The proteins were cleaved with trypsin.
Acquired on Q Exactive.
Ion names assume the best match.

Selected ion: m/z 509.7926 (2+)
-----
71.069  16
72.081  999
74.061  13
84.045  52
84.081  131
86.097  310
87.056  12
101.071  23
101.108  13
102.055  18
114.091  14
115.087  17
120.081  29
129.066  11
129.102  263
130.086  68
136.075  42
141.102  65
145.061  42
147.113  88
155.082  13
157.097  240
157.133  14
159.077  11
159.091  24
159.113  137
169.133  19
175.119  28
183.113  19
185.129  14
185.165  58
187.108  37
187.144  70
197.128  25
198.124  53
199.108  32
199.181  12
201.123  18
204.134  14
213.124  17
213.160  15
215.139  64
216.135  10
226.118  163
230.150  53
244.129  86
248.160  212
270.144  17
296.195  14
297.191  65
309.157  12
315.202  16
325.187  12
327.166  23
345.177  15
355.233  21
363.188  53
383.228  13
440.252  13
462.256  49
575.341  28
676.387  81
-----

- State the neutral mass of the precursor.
  1017.571 Da, obtained as 2 × (m/z − 1.00728).

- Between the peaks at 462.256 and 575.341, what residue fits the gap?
  The two peaks differ by 113.085; this matches leucine or isoleucine (L/I), residue mass 113.084.

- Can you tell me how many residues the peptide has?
  The peptide is 10 residues long.

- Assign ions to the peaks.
  - 147.113: y1 +K
- 248.160: y2 +T
- 363.188: y3 +D
- 462.256: y4 +V
- 575.341: y5 +L
- 676.387: y6 +T
- 157.097: b2 +VG
- 244.129: b3 +S
- 130.086: y1-17
- 230.150: y2-18
- 345.177: y3-18
- 226.118: b3-18
- 325.187: b4-18
- 129.102: a2
- 216.135: a3
- 145.061: int(GS)
- 159.113: int(SV-28)
- 183.113: int(VT-18)
- 185.165: int(LV-28)
- 187.108: int(SV)
- 187.144: int(TL-28)
- 197.128: int(TL-18)
- 201.123: int(VT)
- 213.160: int(LV)
- 215.139: int(TL)
- 72.081: V immonium
- 74.061: T immonium
- 84.081: K-17 immonium
- 86.097: L/I immonium
- 101.108: K immonium

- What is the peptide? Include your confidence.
  VGSVTLVDTK, 99%

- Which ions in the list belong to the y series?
  y1, y2, y3, y4, y5 and y6.

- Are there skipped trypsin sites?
  There are none.

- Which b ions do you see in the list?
  b2 and b3.